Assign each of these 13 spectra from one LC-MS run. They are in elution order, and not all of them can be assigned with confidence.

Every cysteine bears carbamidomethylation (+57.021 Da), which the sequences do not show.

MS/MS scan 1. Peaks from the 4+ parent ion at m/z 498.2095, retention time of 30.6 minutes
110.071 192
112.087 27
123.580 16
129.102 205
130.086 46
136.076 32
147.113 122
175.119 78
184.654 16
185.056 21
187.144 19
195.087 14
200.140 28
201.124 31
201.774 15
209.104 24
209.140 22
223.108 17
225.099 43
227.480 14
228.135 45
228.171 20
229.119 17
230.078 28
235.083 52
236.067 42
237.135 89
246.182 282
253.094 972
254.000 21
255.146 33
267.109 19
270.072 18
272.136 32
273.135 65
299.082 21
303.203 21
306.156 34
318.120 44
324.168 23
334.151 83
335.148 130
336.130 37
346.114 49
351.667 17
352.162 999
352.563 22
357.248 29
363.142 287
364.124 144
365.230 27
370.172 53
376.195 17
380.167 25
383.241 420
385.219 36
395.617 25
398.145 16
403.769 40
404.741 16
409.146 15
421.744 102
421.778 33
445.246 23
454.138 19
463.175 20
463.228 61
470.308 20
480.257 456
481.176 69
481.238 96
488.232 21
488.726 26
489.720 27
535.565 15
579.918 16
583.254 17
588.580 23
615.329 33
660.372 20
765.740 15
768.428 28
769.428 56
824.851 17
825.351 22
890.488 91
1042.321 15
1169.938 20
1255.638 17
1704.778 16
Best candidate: no peptide assigned

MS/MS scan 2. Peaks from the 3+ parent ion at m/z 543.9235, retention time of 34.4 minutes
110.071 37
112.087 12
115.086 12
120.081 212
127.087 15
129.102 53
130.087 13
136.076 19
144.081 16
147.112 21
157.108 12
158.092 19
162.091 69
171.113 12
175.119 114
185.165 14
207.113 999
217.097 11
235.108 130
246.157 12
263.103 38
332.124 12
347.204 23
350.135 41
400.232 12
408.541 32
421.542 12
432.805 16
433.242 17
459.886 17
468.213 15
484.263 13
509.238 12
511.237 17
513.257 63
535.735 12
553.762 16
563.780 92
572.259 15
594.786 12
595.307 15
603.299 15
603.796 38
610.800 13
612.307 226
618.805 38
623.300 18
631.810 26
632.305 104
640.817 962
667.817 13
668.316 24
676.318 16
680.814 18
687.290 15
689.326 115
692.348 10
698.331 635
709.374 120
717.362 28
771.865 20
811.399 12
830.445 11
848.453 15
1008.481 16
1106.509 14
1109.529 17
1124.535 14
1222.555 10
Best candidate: none found

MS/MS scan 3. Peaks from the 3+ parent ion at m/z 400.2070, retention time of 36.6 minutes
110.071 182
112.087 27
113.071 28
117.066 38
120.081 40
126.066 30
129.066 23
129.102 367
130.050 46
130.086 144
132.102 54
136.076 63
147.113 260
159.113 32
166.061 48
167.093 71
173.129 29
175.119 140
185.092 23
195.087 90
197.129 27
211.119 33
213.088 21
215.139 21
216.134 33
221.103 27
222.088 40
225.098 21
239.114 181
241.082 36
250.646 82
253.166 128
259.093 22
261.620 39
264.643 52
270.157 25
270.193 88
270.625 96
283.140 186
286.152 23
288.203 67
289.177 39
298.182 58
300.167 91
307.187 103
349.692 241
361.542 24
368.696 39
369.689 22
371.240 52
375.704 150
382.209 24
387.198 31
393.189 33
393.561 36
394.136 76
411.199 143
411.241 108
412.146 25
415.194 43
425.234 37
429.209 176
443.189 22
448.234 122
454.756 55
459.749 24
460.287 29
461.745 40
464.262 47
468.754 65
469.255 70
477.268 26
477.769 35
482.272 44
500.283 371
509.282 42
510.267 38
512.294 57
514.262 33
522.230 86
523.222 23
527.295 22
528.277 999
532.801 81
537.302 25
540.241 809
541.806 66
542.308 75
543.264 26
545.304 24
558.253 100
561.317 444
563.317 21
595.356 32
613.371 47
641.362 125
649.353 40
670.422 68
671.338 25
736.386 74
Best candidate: unassigned

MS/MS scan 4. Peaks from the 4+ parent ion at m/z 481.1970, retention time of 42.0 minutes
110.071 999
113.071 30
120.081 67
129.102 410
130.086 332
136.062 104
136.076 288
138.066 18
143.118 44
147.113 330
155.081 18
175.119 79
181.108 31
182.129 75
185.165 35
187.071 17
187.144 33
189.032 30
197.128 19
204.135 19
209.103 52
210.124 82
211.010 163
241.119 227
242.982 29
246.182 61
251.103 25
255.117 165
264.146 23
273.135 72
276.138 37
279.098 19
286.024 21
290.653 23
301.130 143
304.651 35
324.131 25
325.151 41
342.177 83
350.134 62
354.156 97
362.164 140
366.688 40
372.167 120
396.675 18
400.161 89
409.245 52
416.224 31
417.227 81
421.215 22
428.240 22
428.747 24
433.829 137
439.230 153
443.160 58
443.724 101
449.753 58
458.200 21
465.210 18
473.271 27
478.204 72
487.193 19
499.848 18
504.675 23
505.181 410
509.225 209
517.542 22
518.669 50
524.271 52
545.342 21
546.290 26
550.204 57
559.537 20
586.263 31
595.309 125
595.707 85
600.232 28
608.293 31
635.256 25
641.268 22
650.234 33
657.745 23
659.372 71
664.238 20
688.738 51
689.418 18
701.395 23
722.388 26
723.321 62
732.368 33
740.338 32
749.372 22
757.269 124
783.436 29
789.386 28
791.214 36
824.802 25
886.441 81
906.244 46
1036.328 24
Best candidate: not identified

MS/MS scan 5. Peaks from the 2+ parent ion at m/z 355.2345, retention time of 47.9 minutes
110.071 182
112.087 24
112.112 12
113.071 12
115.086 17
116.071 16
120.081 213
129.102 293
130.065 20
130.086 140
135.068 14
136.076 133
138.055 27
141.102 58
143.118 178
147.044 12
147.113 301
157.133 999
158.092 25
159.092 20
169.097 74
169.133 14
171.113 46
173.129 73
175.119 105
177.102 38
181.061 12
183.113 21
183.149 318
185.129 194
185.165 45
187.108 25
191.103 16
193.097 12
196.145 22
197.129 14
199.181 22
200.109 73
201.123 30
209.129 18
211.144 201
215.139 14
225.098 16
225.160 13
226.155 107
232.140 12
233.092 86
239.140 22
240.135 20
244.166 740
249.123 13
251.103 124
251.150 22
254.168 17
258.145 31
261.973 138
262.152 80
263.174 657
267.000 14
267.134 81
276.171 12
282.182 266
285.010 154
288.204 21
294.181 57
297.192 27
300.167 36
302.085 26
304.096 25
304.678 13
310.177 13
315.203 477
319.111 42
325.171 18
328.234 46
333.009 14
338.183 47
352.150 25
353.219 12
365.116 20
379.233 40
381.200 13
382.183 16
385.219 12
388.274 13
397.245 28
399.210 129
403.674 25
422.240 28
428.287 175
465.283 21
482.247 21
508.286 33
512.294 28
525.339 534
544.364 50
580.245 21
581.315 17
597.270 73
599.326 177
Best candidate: ALPIAPK
ID confidence: medium
Identified fragments: 129.102 = y1-H2O; 130.086 = y1-NH3; 141.102 = internal AP-CO; 147.113 = y1; 157.133 = a2; 169.097 = internal AP; 183.149 = internal LP-CO; 185.129 = b2; 211.144 = internal LP; 226.155 = y2-H2O; 244.166 = y2; 263.174 = y5++; 282.182 = b3; 297.192 = y3-H2O; 315.203 = y3; 379.233 = internal PIAP; 428.287 = y4; 525.339 = y5

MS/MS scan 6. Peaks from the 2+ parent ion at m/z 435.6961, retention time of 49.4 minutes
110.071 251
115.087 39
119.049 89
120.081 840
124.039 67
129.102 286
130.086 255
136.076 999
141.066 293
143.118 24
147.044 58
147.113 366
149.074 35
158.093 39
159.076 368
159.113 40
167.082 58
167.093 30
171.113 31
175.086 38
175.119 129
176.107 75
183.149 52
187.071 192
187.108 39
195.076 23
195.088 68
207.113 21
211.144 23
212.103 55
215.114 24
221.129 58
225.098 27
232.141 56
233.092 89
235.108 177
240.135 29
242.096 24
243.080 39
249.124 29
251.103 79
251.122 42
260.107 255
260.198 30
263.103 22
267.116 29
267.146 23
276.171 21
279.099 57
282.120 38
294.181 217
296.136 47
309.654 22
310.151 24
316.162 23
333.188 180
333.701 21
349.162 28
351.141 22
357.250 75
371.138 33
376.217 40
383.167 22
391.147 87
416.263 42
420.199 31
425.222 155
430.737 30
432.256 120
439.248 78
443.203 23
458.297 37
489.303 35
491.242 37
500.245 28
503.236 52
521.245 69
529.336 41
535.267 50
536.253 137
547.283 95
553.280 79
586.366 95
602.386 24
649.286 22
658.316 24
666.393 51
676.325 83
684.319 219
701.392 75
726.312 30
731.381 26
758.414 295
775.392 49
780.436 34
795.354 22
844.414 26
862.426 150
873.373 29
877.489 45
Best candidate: GEMQMFK
ID confidence: fairly high
Identified fragments: 120.081 = immonium F; 129.102 = y1-H2O; 130.086 = y1-NH3; 147.113 = y1; 159.076 = a2; 187.071 = b2; 276.171 = y2-H2O; 294.181 = y2; 391.147 = internal MQM; 425.222 = y3; 535.267 = y4-H2O; 536.253 = y4-NH3; 553.280 = y4; 684.319 = y5; 795.354 = y6-H2O

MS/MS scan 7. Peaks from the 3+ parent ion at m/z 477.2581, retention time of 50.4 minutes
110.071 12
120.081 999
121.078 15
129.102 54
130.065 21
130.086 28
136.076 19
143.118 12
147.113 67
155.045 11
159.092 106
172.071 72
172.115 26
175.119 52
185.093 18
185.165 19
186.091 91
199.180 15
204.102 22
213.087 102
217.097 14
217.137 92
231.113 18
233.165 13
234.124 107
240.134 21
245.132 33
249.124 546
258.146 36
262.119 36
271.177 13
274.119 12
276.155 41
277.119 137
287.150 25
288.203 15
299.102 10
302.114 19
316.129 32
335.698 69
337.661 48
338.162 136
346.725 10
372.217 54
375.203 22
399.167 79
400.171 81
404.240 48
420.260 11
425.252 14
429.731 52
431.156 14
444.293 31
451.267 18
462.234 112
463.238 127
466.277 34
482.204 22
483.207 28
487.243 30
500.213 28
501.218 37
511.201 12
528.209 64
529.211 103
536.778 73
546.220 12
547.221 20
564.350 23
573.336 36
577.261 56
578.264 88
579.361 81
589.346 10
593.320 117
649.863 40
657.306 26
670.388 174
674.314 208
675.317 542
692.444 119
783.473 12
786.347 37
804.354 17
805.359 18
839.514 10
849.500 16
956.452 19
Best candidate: MLIVDDQNGIRR
ID confidence: fairly high
Identified fragments: 175.119 = y1; 217.137 = a2; 245.132 = b2; 372.217 = y6++; 429.731 = y7++; 487.243 = y8++; 536.778 = y9++; 593.320 = y10++; 649.863 = y11++; 956.452 = y8-NH3
Likely co-fragmented peptide: NFLLYRK, charge 2, m/z 477.28; its peaks: 147.113 = y1; 262.119 = b2; 375.203 = b3; 466.277 = y3; 579.361 = y4; 692.444 = y5; 839.514 = y6

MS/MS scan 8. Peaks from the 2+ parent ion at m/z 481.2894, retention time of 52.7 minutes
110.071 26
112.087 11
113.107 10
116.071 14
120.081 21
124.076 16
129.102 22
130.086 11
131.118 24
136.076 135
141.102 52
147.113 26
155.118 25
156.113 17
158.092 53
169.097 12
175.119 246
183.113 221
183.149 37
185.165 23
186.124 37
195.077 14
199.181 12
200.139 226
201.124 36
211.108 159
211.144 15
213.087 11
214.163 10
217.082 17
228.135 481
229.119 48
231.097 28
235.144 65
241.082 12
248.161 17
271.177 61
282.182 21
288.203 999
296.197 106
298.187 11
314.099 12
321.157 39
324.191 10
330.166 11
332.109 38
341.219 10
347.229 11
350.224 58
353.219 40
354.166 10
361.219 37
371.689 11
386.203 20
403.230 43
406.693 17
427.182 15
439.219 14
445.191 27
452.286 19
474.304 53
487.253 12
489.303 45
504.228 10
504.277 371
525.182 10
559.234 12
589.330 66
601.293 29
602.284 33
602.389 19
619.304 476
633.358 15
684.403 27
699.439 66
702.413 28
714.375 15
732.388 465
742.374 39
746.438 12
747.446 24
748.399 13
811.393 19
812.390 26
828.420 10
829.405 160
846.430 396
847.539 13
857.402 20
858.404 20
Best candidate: VYPIAAVTK
ID confidence: fairly high
Identified fragments: 129.102 = y1-H2O; 130.086 = y1-NH3; 136.076 = immonium Y; 147.113 = y1; 201.124 = y4-NH3++; 235.144 = a2; 248.161 = y2; 341.219 = y7-H2O++; 347.229 = y3; 350.224 = y7++; 489.303 = y5; 602.389 = y6; 699.439 = y7

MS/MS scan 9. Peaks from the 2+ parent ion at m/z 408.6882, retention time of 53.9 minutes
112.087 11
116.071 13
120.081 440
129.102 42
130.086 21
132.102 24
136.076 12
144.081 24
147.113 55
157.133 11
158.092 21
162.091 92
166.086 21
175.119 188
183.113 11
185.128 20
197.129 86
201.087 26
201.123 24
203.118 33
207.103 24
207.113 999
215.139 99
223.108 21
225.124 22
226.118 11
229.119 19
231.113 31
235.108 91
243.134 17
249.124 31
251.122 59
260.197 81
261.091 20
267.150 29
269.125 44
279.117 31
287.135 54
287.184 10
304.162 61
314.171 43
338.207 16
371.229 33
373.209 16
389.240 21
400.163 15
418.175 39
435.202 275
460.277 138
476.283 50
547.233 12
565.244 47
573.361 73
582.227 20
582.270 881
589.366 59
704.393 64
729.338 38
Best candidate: none found

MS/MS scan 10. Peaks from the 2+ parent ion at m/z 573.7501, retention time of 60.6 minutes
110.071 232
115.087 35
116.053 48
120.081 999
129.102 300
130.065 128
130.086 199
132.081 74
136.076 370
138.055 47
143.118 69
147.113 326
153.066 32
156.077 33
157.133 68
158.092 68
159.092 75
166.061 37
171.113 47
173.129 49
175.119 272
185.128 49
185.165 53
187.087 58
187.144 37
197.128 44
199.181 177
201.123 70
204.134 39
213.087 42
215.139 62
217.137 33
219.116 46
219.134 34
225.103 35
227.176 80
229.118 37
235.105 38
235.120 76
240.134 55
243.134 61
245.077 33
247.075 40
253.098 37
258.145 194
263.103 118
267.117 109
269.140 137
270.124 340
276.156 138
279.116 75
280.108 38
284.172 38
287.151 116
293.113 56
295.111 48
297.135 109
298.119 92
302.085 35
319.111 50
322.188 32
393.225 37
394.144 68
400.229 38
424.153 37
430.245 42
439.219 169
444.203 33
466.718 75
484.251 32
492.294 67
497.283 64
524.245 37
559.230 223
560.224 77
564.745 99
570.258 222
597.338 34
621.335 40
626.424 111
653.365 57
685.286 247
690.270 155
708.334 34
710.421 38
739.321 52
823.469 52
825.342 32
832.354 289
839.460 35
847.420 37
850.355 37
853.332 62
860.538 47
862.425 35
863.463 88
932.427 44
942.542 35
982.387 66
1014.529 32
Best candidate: QWFDMYEK
ID confidence: high
Identified fragments: 120.081 = immonium F; 129.102 = y1-H2O; 130.086 = y1-NH3; 136.076 = immonium Y; 147.113 = y1; 159.092 = immonium W; 235.105 = internal FD-CO; 247.075 = internal DM; 258.145 = y2-H2O; 263.103 = internal FD; 267.117 = internal MY-CO; 276.156 = y2; 287.151 = a2; 293.113 = internal YE; 295.111 = internal MY; 297.135 = b2-H2O; 298.119 = b2-NH3; 394.144 = internal FDM; 424.153 = internal MYE; 439.219 = y3; 444.203 = b3-H2O; 559.230 = b4-H2O; 564.745 = precursor-H2O++; 570.258 = y4; 685.286 = y5; 690.270 = b5-H2O; 832.354 = y6; 853.332 = b6-H2O

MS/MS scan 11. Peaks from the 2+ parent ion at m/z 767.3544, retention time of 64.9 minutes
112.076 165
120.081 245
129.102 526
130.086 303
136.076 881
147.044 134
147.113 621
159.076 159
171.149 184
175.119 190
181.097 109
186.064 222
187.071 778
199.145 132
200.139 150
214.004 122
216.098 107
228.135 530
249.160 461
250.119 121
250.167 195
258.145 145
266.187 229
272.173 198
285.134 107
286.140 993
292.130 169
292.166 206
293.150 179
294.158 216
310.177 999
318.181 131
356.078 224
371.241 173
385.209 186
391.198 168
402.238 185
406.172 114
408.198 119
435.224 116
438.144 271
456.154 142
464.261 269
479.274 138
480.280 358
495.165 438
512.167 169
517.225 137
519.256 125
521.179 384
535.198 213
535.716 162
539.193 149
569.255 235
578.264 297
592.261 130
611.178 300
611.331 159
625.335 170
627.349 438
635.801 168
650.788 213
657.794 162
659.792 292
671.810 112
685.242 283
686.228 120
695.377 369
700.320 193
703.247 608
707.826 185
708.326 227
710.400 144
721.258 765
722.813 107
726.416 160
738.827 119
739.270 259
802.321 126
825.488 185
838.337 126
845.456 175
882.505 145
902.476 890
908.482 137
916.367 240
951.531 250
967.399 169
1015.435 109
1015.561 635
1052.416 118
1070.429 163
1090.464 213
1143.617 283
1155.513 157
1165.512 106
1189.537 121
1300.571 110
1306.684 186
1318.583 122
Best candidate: unassigned
A peptide near this m/z would explain some peaks: INYQIGTMIEVPR, charge 2, m/z 767.41; its peaks: 175.119 = y1; 228.135 = b2; 272.173 = y2; 371.241 = y3; 391.198 = b3; 519.256 = b4; 845.456 = y7; 902.476 = y8; 1015.561 = y9; 1143.617 = y10; 1306.684 = y11

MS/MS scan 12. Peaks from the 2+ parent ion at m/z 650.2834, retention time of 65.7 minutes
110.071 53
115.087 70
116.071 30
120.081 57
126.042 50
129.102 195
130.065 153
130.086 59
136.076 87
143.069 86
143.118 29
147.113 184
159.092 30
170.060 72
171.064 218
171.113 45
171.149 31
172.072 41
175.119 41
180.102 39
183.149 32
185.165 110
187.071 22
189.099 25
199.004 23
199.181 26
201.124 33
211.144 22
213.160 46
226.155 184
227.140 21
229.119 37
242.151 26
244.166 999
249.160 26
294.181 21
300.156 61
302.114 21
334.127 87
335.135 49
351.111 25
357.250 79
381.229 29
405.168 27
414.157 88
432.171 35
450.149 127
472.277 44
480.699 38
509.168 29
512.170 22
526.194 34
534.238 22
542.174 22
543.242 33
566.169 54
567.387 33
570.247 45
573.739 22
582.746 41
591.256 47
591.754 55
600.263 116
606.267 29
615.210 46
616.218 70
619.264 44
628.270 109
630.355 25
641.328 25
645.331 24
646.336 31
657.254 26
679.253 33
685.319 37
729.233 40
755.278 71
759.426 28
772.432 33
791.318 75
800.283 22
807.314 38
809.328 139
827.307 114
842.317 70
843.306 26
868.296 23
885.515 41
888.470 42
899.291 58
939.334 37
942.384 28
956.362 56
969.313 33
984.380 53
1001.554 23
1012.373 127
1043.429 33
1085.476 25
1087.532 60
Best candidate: unassigned

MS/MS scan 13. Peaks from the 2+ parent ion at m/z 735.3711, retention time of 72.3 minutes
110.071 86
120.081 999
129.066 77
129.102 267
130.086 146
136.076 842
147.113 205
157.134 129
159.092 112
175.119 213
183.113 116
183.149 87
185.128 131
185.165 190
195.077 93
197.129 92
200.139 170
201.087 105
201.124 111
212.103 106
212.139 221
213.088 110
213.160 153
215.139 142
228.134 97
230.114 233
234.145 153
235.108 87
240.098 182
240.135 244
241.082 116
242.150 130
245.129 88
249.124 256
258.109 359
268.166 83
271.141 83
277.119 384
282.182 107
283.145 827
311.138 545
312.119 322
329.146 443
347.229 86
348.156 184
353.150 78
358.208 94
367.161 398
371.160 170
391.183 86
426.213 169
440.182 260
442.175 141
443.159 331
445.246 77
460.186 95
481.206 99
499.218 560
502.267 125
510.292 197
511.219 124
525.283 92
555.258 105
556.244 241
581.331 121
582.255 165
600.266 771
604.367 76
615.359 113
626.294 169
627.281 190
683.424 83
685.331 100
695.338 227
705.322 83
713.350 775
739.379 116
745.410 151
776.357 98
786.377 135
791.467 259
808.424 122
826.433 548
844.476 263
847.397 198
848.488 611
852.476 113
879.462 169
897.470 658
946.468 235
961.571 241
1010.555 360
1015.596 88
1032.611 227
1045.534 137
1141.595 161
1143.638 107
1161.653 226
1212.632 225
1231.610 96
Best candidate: no confident match

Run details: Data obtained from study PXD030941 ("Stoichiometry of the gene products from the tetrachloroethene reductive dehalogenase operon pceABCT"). The sample material stems from Dehalobacter restrictus. Proteolytic enzyme: trypsin. For these measurements the instrument was Orbitrap Exploris 480 and fragmentation was done by HCD.